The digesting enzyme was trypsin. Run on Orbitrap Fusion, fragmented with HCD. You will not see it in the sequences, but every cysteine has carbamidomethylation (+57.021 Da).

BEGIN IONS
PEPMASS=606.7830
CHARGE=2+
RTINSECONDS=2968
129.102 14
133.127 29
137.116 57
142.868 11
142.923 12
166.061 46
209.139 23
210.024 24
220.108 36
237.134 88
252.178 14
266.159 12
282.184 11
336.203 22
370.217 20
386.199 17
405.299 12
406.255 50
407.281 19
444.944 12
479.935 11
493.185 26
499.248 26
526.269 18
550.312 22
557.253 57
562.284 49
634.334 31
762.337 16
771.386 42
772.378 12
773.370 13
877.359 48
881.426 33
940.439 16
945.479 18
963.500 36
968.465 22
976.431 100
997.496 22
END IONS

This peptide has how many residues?
The peptide has 10 residues.

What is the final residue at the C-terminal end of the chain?
That is lysine (K).

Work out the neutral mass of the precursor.
With 1.00728 as the proton mass, (m/z − 1.00728) × 2 = 1211.551 Da.

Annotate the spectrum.
370.217  y3
762.337  y6
877.359  y7
976.431  y8
557.253  y9++
237.134  b2
336.203  b3
137.116  y1-H2O
266.159  y2-NH3
209.139  a2

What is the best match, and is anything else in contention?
{"VHVDCMTSQK[Label:13C(6)15N(2)]": "high, 99%"}

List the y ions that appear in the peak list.
y3, y6, y7, y8 and y9.